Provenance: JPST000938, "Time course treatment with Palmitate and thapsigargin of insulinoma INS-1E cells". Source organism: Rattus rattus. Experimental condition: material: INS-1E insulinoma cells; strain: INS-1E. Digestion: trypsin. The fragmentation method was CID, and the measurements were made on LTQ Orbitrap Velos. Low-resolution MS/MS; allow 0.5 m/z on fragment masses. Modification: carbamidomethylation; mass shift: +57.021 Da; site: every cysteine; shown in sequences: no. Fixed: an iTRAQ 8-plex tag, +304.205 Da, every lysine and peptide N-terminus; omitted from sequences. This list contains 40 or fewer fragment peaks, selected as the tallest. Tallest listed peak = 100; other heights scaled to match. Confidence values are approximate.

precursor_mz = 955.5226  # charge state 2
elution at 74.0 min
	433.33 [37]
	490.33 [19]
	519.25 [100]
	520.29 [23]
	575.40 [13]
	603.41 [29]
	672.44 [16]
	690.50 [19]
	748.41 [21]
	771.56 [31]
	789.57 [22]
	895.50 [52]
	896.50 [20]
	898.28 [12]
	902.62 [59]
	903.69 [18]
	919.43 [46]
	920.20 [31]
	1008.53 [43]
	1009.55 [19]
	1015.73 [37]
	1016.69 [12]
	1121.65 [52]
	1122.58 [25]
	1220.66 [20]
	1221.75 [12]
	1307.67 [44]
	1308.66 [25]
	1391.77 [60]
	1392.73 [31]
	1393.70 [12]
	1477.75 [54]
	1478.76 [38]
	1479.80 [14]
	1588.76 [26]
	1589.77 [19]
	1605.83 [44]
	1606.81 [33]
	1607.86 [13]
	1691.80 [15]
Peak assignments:
- 519.25: y5
- 748.41: y7
- 895.50: y8
- 1008.53: y9
- 1121.65: y10
- 1220.66: y11
- 1307.67: y12
- 1477.75: y14
- 433.33: b1
- 490.33: b2
- 603.41: b3
- 690.50: b4
- 789.57: b5
- 902.62: b6
- 1015.73: b7
- 1391.77: b10
- 672.44: b4-H2O
- 771.56: b5-H2O
- 575.40: a3
- 520.29: y5 isotope
- 896.50: y8 isotope
- 903.69: b6 isotope
- 1009.55: y9 isotope
- 1016.69: b7 isotope
- 1122.58: y10 isotope
- 1221.75: y11 isotope
- 1308.66: y12 isotope
- 1392.73: b10 isotope
- 1478.76: y14 isotope
What it could be:
1. QGLSVLLFNDGTEGR - probable
PTMs: only the fixed ones; Calculated monoisotopic mass: 1909.0212 Da; Matched intensity: 78%; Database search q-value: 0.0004; Protein match: Phosphoacetylglucosamine mutase (Pgm3, A6I1U8); Protein positions: 230-244; Precursor neutral mass: 1909.031 Da